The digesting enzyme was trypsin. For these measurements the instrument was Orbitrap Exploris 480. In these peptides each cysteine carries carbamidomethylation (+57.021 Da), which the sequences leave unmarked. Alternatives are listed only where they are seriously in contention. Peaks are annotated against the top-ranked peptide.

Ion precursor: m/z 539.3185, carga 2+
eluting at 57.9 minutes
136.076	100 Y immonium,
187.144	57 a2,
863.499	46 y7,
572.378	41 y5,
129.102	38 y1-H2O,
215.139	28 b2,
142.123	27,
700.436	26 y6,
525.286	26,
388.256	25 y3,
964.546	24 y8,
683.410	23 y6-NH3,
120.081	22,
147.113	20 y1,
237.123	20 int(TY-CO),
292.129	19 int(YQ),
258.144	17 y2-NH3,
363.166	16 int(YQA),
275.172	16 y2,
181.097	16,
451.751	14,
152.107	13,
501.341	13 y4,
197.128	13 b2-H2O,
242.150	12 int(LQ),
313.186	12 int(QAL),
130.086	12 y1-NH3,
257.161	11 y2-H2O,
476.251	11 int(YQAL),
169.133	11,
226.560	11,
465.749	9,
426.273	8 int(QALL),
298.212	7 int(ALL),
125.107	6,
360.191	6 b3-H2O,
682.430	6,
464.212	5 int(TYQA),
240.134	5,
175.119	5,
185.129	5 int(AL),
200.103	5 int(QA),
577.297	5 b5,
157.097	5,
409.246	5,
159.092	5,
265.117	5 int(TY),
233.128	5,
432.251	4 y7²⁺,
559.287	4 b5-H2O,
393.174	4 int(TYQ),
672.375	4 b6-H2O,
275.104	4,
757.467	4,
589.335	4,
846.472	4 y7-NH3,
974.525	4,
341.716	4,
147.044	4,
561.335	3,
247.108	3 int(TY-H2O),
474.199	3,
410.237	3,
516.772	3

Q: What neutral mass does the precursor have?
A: The m/z less the proton mass (1.00728), all multiplied by 2, is 1076.622 Da.

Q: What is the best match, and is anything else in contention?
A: LTYQALLQK
Reliability: confident

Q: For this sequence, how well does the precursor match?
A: Error in ppm: -0.5 (calculated m/z 539.3188).

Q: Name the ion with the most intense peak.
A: What appears at m/z 136.076 is Y immonium, namely the immonium ion of tyrosine.

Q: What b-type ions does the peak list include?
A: b2 and b5.